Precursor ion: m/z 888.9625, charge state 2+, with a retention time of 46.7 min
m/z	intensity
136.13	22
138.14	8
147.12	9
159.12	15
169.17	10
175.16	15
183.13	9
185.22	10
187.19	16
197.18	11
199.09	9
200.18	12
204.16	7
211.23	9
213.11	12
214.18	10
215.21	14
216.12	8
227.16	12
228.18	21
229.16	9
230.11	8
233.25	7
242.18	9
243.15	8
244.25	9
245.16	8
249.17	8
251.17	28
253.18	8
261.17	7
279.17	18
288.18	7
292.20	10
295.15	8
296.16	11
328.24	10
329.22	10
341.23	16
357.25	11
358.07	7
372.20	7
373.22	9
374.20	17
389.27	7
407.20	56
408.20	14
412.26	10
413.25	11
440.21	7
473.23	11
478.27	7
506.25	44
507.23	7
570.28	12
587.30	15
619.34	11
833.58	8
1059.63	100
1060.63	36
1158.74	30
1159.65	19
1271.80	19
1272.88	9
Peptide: DYQVIVPEFVPVSER (0.99)
Mods: none
Chemical formula: C82H125N19O25
Theoretical neutral mass: 1775.9094 Da
Precursor error: +0.6 ppm
Matched intensity: 57%
Bonds covered: 8 of 14
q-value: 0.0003
Protein's organism: Apis mellifera
Observed mass: 1775.910 Da
Annotation:
136.13 imm(Y)
175.16 y1
251.17 a2
261.17 b2-H2O
279.17 b2
373.22 y3-H2O
374.20 y3-NH3
389.27 b3-H2O
407.20 b3
408.20 b3 iso1
473.23 y4-NH3
478.27 a4
506.25 b4
507.23 b4 iso1
570.28 y5-NH3
587.30 y5
619.34 b5
833.58 y7
1059.63 y9
1060.63 y9 iso1
1158.74 y10
1159.65 y10 iso1
1271.80 y11
1272.88 y11 iso1

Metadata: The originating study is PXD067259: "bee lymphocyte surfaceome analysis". Material from Apis mellifera was analysed. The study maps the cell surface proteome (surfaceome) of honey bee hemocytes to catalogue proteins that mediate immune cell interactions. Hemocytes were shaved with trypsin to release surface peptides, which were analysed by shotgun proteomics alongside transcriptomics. Digest: trypsin. Instrument: Orbitrap Exploris 240, HCD. Fragment tolerance: 0.5 m/z.